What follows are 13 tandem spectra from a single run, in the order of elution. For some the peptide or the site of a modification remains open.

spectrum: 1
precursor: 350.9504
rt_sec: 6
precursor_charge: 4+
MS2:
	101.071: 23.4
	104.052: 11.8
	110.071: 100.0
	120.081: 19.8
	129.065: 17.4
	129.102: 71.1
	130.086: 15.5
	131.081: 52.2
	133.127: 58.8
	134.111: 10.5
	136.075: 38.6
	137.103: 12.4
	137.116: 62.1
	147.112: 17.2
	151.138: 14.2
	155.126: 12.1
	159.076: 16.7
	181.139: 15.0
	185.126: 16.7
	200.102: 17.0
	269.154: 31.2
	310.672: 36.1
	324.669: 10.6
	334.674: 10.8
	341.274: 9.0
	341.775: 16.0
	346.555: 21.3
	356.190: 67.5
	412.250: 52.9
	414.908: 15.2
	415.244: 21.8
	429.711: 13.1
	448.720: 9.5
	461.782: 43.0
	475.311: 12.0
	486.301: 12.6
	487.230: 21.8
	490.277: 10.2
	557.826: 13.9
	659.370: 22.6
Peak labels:
129.102  y1-H2O
131.081  a2
101.071  immonium Q
659.370  y7
415.244  y13+++ M+1
147.112  y1
159.076  b2
130.086  y1-NH3
414.908  y13+++
557.826  y11++
Sequences that fit: {"SAGAAQKKPAATTAK": "strong, 90%"}

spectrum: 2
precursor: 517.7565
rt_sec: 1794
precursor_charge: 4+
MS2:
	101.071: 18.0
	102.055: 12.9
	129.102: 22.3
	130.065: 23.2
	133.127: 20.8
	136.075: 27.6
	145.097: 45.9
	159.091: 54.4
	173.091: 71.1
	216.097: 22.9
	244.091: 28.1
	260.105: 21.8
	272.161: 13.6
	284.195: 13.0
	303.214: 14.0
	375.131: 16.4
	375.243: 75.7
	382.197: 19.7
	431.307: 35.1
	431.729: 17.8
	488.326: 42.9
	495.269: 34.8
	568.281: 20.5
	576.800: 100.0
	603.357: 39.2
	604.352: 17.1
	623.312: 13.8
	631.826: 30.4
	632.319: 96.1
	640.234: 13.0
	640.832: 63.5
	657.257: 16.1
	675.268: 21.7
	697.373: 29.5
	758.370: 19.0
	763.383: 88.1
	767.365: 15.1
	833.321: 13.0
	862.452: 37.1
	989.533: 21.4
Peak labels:
576.800  y9++
632.319  y10-NH3++
640.832  y10++
159.091  immonium W
431.307  y3
495.269  y8++
631.826  y10-H2O++
697.373  y11++
244.091  b2
136.075  immonium Y
216.097  a2
129.102  y1-H2O
675.268  b6
989.533  y8
568.281  y9-NH3++
101.071  immonium Q
657.257  b6-H2O
303.214  y2
102.055  immonium E
Sequences that fit: {"NESGTWIQYGEEKDKRK": "strong, 90%"}

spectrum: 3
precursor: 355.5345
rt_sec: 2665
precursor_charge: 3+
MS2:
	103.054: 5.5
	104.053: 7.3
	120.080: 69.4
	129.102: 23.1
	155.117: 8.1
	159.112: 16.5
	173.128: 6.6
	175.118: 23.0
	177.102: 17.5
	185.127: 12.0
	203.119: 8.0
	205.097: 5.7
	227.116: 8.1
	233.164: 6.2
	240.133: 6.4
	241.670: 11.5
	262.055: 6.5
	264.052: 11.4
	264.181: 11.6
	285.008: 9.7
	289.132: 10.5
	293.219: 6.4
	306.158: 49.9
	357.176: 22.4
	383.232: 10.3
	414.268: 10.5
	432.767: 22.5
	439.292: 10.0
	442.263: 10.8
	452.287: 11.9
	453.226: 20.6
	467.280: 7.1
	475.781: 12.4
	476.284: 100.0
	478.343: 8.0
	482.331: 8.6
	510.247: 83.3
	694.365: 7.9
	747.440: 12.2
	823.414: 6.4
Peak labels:
510.247  y4
120.080  immonium F
306.158  y2
175.118  y1
453.226  y3
177.102  GF-CO internal
185.127  AL internal
442.263  b4
414.268  a4
289.132  y2-NH3
227.116  y3++
694.365  y6
104.053  immonium M
823.414  y7
205.097  GF internal
Sequences that fit: {"IKEALGFMR": "very strong, 99%"}

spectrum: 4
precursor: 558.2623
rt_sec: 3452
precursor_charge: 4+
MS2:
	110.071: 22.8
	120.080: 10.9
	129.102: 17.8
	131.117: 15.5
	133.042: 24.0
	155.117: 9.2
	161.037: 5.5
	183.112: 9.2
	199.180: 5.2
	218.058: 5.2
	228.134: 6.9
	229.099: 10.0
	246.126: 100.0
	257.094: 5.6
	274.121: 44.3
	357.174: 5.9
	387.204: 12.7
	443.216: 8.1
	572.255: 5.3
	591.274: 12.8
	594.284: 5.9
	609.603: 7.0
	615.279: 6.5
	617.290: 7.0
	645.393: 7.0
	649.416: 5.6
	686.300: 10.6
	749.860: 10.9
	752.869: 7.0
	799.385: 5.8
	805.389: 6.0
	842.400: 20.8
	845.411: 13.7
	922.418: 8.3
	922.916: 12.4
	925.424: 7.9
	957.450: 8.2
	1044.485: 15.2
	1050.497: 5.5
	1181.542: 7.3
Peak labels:
246.126  a2
274.121  b2
133.042  a1
110.071  immonium H
842.400  y15++
1044.485  y9
591.274  y10++
387.204  b3
922.916  y16++ M+1
120.080  immonium F
749.860  y13++
686.300  y5
922.418  y16++
957.450  y8
443.216  y3
1181.542  y10
228.134  LN internal
615.279  y16+++
357.174  LNE internal
799.385  y6
572.255  y4
218.058  C[+57.0215]G internal
Sequences that fit: {"C[+57.0215]LLC[+57.0215]GQGFIHSSALNEHMR": "very strong, 99%"}

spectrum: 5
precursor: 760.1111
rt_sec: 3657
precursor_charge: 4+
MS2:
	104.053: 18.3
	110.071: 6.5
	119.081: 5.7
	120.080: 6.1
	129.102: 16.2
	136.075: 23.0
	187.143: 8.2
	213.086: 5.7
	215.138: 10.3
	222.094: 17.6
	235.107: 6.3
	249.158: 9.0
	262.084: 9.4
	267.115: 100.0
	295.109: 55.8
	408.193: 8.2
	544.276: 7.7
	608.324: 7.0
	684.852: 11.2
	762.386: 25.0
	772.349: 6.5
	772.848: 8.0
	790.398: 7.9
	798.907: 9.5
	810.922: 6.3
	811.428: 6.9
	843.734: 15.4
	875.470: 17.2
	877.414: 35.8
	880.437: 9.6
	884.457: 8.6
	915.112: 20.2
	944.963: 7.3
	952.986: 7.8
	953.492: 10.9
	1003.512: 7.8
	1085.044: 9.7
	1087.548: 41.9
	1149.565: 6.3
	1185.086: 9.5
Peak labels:
267.115  a2
295.109  b2
1087.548  y9
877.414  y22+++
762.386  y6
136.075  immonium Y
915.112  y23+++
104.053  immonium M
875.470  y7
843.734  y21+++
953.492  y16++ M+1
215.138  IT internal
1085.044  y18++
1185.086  y20++
262.084  TC[+57.0215] internal
884.457  y15++
187.143  IT-CO internal
408.193  b3
790.398  y20+++
952.986  y16++
1003.512  y17++
544.276  y9++
608.324  y10++
811.428  y14++ M+1
110.071  immonium H
1149.565  y19++
810.922  y14++
120.080  immonium F
213.086  PD internal
Sequences that fit: {"MYITC[+57.0215]AEYTHFYGGKKPDLPQTNFR": "very strong, 99%"}

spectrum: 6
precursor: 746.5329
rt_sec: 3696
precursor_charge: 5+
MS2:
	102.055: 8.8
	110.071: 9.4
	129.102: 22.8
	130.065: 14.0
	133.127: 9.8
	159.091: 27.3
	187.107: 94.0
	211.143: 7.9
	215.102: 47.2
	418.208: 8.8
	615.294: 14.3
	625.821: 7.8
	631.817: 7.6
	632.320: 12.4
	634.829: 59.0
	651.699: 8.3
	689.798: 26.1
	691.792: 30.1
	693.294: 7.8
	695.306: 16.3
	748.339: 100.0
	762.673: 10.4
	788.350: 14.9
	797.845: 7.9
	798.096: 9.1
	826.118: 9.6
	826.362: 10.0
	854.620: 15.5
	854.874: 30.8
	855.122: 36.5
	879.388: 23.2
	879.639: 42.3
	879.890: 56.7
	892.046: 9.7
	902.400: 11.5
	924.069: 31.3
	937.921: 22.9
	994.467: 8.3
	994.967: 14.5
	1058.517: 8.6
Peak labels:
187.107  a2
215.102  b2
924.069  y24+++
159.091  immonium W
937.921  y16++
695.306  y12++
788.350  y13++
994.967  y17++ M+1
615.294  y11++
902.400  y15++
110.071  immonium H
418.208  y3
102.055  immonium E
994.467  y17++
Sequences that fit: {"DVVDLC[+57.0215]KEPGESDC[+57.0215]HLAEVWC[+57.0215]GSERPVADNER": "strong, 90%"}

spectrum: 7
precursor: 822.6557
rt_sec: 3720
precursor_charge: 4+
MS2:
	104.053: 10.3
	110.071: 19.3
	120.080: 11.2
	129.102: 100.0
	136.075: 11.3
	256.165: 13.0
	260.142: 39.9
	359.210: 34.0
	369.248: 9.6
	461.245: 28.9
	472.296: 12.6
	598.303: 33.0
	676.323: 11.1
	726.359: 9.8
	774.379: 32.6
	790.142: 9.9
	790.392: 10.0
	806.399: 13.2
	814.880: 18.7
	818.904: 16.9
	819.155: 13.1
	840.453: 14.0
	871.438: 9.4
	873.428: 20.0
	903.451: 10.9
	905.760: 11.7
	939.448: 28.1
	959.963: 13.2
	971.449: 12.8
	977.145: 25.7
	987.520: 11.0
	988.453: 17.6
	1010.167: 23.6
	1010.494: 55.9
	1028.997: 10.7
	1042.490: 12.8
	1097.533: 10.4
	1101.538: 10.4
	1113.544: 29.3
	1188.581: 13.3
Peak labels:
1010.494  y26+++ M+1
260.142  b2
359.210  b3
598.303  y6
774.379  y14++
461.245  y5
939.448  y24+++
977.145  y25+++
1010.167  y26+++
873.428  y8
110.071  immonium H
988.453  y9
1188.581  y11
806.399  b13++
959.963  y17++
472.296  b4
905.760  y23+++
136.075  immonium Y
120.080  immonium F
676.323  y12++
1101.538  y10
104.053  immonium M
726.359  y7
Sequences that fit: {"MKVITC[+57.0215]EIAWHNKEPVYSLDFQHGTAGR": "very strong, 99%"}

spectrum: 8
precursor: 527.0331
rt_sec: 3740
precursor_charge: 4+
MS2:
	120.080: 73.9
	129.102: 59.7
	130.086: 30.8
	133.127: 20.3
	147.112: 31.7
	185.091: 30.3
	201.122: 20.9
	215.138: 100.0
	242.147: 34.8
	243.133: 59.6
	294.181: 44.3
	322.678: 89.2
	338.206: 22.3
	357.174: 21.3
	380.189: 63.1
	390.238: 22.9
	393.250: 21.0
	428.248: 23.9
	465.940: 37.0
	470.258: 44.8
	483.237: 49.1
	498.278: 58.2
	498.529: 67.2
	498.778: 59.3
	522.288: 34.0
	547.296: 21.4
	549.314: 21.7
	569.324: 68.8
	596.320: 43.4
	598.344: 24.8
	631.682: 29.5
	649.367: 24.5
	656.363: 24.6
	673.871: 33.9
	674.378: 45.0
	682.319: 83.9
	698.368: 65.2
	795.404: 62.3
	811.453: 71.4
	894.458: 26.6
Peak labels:
322.678  b5++
682.319  y5
120.080  immonium F
498.529  y16++++ M+1
380.189  b6++
795.404  y6
129.102  y1-H2O
498.778  y16++++ M+2
498.278  y16++++
674.378  y11++ M+1
294.181  y2
522.288  y4
673.871  y11++
147.112  y1
130.086  y1-NH3
185.091  a2
631.682  y15+++
894.458  y7
547.296  FRKD internal
393.250  y3
Sequences that fit: {"DPFRKDPNKLVLC[+57.0215]EVFK": "very strong, 99%"}

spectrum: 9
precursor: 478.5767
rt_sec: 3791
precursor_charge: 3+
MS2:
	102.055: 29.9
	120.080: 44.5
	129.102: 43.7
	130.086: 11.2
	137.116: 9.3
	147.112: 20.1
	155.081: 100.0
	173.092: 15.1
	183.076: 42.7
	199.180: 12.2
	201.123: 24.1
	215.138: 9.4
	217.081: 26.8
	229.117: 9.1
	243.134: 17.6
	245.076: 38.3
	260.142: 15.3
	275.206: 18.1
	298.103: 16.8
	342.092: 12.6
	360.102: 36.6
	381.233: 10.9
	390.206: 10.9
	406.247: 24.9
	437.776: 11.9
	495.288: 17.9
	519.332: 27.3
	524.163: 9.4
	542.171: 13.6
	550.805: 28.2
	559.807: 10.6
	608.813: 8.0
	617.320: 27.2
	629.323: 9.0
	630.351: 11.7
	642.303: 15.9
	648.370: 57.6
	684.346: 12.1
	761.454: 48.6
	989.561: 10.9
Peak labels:
648.370  y5
761.454  y6
129.102  y1-H2O
183.076  b2-H2O
245.076  DE internal
360.102  DED internal
102.055  a1
550.805  y9-H2O++
519.332  y4
617.320  y10++
217.081  DE-CO internal
406.247  y3
201.123  DL-CO internal
147.112  y1
275.206  y2
495.288  y8++
243.134  LE internal
298.103  b3-H2O
260.142  MK internal
173.092  a2
542.171  b5-H2O
342.092  DED-H2O internal
437.776  y7++
130.086  y1-NH3
381.233  y6++
989.561  y8
559.807  y9++
215.138  LE-CO internal
229.117  DL internal
608.813  y10-NH3++
Sequences that fit: {"EADEDLLEIMKK": "very strong, 99%"}

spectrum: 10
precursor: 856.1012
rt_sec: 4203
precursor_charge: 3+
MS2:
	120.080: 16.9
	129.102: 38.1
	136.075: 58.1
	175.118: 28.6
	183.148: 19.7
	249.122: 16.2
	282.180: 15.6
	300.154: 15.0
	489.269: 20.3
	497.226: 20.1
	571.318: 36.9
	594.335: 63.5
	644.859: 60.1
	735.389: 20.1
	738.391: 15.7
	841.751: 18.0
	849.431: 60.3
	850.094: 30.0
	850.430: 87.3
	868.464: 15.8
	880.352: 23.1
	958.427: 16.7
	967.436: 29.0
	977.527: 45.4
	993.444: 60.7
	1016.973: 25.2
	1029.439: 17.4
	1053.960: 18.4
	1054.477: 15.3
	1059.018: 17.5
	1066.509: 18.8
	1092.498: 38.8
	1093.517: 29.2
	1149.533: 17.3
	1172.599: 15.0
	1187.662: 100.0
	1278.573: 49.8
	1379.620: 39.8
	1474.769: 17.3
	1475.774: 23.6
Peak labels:
1187.662  y9
850.430  parent-H2O+++ M+1
594.335  y9++
993.444  b8
849.431  y6
644.859  y10++
136.075  immonium Y
1278.573  b11
977.527  y7
1379.620  b12
850.094  parent-H2O+++
175.118  y1
1475.774  y12 M+1
880.352  b7
489.269  y7++
735.389  y5
497.226  b8++
1474.769  y12
1149.533  b10
120.080  immonium F
Sequences that fit: {"VC[+57.0215]GRDEYLVGETPIKNFQWVR": "very strong, 99%"}

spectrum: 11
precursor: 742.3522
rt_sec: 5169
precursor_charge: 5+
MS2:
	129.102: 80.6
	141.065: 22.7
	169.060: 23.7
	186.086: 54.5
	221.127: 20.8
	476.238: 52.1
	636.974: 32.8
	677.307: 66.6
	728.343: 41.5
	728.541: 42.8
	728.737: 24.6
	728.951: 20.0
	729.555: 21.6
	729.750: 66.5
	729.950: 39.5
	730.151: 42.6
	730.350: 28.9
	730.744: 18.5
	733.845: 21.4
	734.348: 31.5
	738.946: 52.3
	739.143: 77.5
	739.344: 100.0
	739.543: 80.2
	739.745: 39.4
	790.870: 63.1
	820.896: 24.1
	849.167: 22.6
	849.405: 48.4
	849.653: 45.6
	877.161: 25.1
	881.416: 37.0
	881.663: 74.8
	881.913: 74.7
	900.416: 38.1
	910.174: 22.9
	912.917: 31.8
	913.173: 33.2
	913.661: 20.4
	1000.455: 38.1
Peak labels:
739.344  parent-NH3^5 M+2
129.102  y1-H2O
739.543  parent-NH3^5 M+3
739.143  parent-NH3^5 M+1
677.307  y12++
729.750  parent-CH4SO^5 M+1
790.870  y14++
186.086  b2
738.946  parent-NH3^5
476.238  y8++
730.151  parent-CH4SO^5 M+3
729.950  parent-CH4SO^5 M+2
1000.455  b17++
900.416  b15++
636.974  y17+++
734.348  y13++ M+1
169.060  b2-NH3
729.555  parent-CH4SO^5
733.845  y13++
Sequences that fit: {"ANEDELKRLDEELEDAEKNLGESEIRDAMM[+15.9949]AK": "very weak, 35%", "ANEDELKRLDEELEDAEKNLGESEIRDAM[+15.9949]MAK": "very weak, 25%"}

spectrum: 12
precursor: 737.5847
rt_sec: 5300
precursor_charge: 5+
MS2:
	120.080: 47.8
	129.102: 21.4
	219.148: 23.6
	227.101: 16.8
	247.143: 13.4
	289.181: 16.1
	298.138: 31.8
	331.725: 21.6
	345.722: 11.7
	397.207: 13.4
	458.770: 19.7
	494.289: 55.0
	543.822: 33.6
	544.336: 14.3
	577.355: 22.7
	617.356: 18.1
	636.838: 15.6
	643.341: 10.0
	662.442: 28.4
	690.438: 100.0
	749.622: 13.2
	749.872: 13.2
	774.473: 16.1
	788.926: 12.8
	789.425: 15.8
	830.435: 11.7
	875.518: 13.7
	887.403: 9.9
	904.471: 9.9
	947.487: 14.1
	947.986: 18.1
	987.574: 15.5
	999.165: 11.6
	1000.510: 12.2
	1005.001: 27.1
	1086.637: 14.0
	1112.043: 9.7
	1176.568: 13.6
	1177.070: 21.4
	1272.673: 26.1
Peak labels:
690.438  b6
494.289  b9++
120.080  immonium F
543.822  b10++
298.138  PEA internal
662.442  a6
1005.001  y18++
1272.673  y12
219.148  VF-CO internal
577.355  b5
129.102  y1-H2O
1177.070  y21++ M+1
458.770  b8++
947.986  y17++ M+1
617.356  b11++
227.101  PE internal
289.181  b5++
774.473  y7
789.425  b14++ M+1
636.838  y12++
987.574  b9
947.487  y17++
1086.637  b10
875.518  y8
1176.568  y21++
397.207  GIPE internal
247.143  VF internal
788.926  b14++
345.722  b6++
830.435  y15++
643.341  PEAVFV internal
1112.043  y20++
Sequences that fit: {"RLHLGIPEAVFVEDVDSFMKQPGNETADTVLKK": "strong, 90%"}

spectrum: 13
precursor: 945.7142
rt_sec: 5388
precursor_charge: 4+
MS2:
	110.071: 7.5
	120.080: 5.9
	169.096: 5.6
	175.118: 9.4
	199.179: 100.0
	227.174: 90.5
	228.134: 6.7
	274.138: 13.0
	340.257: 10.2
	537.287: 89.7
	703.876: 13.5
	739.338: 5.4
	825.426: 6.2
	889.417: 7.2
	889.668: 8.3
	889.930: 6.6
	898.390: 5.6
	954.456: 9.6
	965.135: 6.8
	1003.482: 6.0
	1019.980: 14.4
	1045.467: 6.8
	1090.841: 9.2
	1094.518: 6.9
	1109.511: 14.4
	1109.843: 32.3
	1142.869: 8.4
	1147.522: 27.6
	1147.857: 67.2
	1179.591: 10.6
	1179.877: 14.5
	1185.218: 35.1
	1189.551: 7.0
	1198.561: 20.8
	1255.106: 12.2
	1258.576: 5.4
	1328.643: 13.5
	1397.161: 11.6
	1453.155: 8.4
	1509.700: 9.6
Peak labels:
199.179  a2
227.174  b2
537.287  y4
1147.857  y30+++ M+1
1185.218  y31+++
1109.843  y29+++ M+1
1147.522  y30+++
1198.561  y21++
1109.511  y29+++
1019.980  y17++
1328.643  y23++
703.876  y12++
1255.106  y22++
1397.161  y24++
340.257  b3
954.456  y16++
175.118  y1
110.071  immonium H
1189.551  y21-H2O++
228.134  LN internal
889.930  y15++
825.426  y14++
120.080  immonium F
739.338  y6
Sequences that fit: {"LLLNGFDDVHFLGSNVMEEQDLRDIGISDPQHR": "strong, 90%"}

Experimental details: Organism(s): Homo sapiens. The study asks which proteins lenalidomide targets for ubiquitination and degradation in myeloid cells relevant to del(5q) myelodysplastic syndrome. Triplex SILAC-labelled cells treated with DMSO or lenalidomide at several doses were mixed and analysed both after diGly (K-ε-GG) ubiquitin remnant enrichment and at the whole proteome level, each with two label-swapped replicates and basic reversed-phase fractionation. Sample details: extract: whole proteome; method: triplex SILAC (light/medium/heavy), basic reversed-phase fractionation, Q Exactive; silac mix: light lenalidomide 1 uM, medium lenalidomide 10 uM, heavy DMSO; fraction: 18. The digest was prepared with trypsin. The peptide ions were fragmented by HCD.